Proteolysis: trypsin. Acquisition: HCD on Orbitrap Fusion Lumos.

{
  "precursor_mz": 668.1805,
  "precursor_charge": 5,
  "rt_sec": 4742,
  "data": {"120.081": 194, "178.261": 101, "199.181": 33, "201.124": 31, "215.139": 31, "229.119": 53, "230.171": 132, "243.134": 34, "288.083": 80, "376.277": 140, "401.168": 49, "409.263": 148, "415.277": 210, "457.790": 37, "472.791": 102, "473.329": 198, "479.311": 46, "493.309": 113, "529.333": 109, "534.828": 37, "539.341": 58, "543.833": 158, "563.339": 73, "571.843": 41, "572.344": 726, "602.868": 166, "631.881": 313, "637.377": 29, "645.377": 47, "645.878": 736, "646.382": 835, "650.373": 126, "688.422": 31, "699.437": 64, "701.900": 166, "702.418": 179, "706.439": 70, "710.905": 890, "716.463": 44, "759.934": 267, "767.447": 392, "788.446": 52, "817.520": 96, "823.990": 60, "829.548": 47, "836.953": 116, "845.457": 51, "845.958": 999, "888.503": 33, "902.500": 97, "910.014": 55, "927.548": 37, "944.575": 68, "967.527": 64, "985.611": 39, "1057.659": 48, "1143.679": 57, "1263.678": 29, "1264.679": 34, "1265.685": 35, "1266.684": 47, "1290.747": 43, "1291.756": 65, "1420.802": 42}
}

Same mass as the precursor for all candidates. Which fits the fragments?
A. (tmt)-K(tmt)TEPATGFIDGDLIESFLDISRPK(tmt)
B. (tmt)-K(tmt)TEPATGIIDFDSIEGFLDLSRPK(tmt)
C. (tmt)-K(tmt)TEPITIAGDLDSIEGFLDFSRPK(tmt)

A
Matched b and y fragment ions: 33 for A, 18 for B and 6 for C.

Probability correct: 0.99
Peak identities: {"120.081": "Imm-F", "201.124": "internal-IS", "215.139": "internal-IE-CO", "229.119": "internal-ID", "230.171": "intact tag", "243.134": "internal-IE", "288.083": "internal-DGD", "376.277": "y1", "401.168": "internal-IDGD", "409.263": "b3 2+", "415.277": "y5 2+", "457.790": "b4 2+", "472.791": "y6 2+", "473.329": "y2", "493.309": "b5 2+", "529.333": "y7 2+", "534.828": "b6-H2O 2+", "543.833": "b6 2+", "563.339": "b7-H2O 2+", "572.344": "b7 2+", "602.868": "y8 2+", "637.377": "y9-H2O 2+", "645.878": "b8 2+", "646.382": "y9 2+", "699.437": "y4-NH3", "701.900": "y10-H2O 2+", "702.418": "b9 2+", "710.905": "y10 2+", "716.463": "y4", "759.934": "b10 2+", "767.447": "y11 2+", "788.446": "b11 2+", "817.520": "b3", "823.990": "y12 2+", "829.548": "y5", "836.953": "b12-H2O 2+", "845.958": "b12 2+", "902.500": "b13 2+", "910.014": "y14 2+", "927.548": "y6-NH3", "944.575": "y6", "967.527": "y15 2+", "985.611": "b5", "1057.659": "y7", "1143.679": "b7", "1290.747": "b8", "1291.756": "y9", "1420.802": "y10"}